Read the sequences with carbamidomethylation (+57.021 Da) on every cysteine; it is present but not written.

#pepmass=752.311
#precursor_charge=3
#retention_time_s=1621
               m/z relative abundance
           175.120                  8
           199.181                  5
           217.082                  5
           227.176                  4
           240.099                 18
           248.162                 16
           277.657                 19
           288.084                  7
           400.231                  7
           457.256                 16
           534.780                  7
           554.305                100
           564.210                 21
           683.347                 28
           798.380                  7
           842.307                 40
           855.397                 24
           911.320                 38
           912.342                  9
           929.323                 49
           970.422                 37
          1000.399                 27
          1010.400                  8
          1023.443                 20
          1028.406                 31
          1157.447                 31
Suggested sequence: M[+31.9898]REDYDSVEQDGDEPGPQR
Confidence: 85%
Formula: C89H135N27O40S
Calculated monoisotopic mass: 2253.9080 Da
Share of listed intensity explained: 81%
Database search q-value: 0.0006
Protein: RNA-binding protein 8A (RBM8A, Q9Y5S9)
Position in protein: 50-68
Measured neutral mass: 2253.911 Da
Order not fixed by the main ion series: M1-D4, Y5-D6, P17-Q18
Fragment matches:
  175.120 y1
  400.231 y3
  457.256 y4
  554.305 y5
  277.657 y5++
  683.347 y6
  798.380 y7
  855.397 y8
  970.422 y9
  564.210 b4
  842.307 b6
  929.323 b7
  1028.406 b8
  1157.447 b9
  911.320 b7-H2O
  1010.400 b8-H2O
  288.084 int. DGD

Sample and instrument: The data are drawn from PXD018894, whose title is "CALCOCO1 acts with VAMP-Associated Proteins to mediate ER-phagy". Taxonomy: Homo sapiens. The sample: strain: Flp-In T-REx HEK293; material: cell lysate; genotype: stable expression of EGFP-CALCOCO1; treatment: bait: EGFP-CALCOCO1; extract: GFP immunoprecipitate. The proteins underwent trypsin digestion. Fragmentation: HCD; instrument: Q Exactive.